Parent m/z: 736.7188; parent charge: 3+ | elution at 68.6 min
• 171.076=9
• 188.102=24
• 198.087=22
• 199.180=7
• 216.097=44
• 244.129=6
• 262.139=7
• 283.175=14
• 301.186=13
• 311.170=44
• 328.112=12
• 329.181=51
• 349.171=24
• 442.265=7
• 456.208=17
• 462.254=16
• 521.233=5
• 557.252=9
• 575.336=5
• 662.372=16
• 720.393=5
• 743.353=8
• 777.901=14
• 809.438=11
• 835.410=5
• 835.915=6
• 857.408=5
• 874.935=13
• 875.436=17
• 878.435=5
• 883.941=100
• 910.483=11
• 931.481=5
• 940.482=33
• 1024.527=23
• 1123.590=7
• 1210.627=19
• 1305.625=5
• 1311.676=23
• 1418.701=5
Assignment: NTIIPDDKTSVNTFSIISDK
Confidence: very high, 99%
Modifications: none; Mass error: +1.1 ppm; Share of listed intensity explained: 91%; Cleavages seen: 17 of 19; From protein: Neprilysin-2 (100115299, A0A7M7H5N6); Residues: 189-208; Protein's organism: Nasonia vitripennis; Neutral mass: 2207.135 Da
Peak identities:
• 171.076=9 <none>
• 188.102=24 <a2>
• 198.087=22 <b2-H2O>
• 199.180=7 <none>
• 216.097=44 <b2>
• 244.129=6 <y2-H2O>
• 262.139=7 <y2>
• 283.175=14 <none>
• 301.186=13 <a3>
• 311.170=44 <b3-H2O>
• 328.112=12 <int(PDD)>
• 329.181=51 <b3>
• 349.171=24 <y3>
• 442.265=7 <b4>
• 456.208=17 <int(PDDK)>
• 462.254=16 <y4>
• 521.233=5 <none>
• 557.252=9 <int(PDDKT)>
• 575.336=5 <y5>
• 662.372=16 <y6>
• 720.393=5 <y13++>
• 743.353=8 <none>
• 777.901=14 <y14++>
• 809.438=11 <y7>
• 835.410=5 <y15++>
• 835.915=6 <y15++ isotope>
• 857.408=5 <none>
• 874.935=13 <y16-H2O++>
• 875.436=17 <y16-NH3++>
• 878.435=5 <none>
• 883.941=100 <y16++>
• 910.483=11 <y8>
• 931.481=5 <y17-H2O++>
• 940.482=33 <y17++>
• 1024.527=23 <y9>
• 1123.590=7 <y10>
• 1210.627=19 <y11>
• 1305.625=5 <none>
• 1311.676=23 <y12>
• 1418.701=5 <none>

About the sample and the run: Source organism: Nasonia vitripennis. Proteomic profiling of heads, legs and testes of Nasonia vitripennis males across four successive pupal stages (white, red-eyed white, bicolor, black nymph), with a focus on testis differentiation. Each tissue and stage was sampled as three independent pools of 64 wasps. The protease here was trypsin. Measurements were performed with Q Exactive HF as the instrument.